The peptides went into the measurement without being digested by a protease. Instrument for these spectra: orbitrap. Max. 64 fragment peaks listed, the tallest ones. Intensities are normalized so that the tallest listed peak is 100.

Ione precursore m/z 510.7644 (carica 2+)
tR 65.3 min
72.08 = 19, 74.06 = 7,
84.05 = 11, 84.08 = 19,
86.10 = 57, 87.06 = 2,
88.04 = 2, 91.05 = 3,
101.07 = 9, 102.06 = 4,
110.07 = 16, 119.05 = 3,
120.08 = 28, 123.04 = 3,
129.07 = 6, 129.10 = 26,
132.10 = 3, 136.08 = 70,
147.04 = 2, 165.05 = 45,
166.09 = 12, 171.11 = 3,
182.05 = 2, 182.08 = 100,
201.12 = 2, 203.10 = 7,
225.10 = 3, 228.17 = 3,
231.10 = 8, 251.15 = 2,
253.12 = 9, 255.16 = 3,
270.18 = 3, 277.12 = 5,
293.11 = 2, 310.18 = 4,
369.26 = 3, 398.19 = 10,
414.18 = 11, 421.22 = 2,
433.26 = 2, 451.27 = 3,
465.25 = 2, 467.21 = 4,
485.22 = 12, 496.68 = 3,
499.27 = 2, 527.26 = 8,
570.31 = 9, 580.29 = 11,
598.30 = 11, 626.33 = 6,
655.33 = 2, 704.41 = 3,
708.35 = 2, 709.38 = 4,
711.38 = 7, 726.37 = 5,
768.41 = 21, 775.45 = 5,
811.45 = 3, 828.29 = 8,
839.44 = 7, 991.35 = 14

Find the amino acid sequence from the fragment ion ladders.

The precursor ion at m/z 510.7644 carries charge 2+, so its neutral mass is 1019.514 Da.

From a start of one proton (1.007), the b ions read from the N-terminal end:
b ion 398.19: +397.18 = an unread stretch
b ion 485.22: +87.03 = S
b ion 598.30: +113.08 = L/I
b ion 711.38: +113.08 = L/I
b ion 768.41: +57.03 = G
b ion 839.44: +71.03 = A
Gap between the last b ion and the whole peptide (MH+, less water): 163.07 = Y

Putting the steps together: [397.18 Da]SLLGAY. This is not a full sequence. L = Leu or Ile.

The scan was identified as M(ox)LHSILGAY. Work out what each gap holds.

397.18: M(ox)LH, 397.178 by calculation
Its calculated mass is 1019.511 Da, and the precursor gives 1019.514.

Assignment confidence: 0.99
Identified fragments: y1 at 182.08; y2 at 253.12; b3 at 398.19; b4 at 485.22; b5 at 598.30; b6 at 711.38; b7 at 768.41; b8 at 839.44; b4-CH4SO at 421.22; b4-H2O at 467.21; b5-H2O at 580.29; b7-CH4SO at 704.41; b8-CH4SO at 775.45; a5 at 570.31; a8 at 811.45; int(GA-CO) at 101.07; int(GA) at 129.07; int(LG) at 171.11; int(SI) at 201.12; int(HS) at 225.10; int(LH) at 251.15; int(LHSI) at 451.27; immonium L/I at 86.10; immonium H at 110.07; immonium Y at 136.08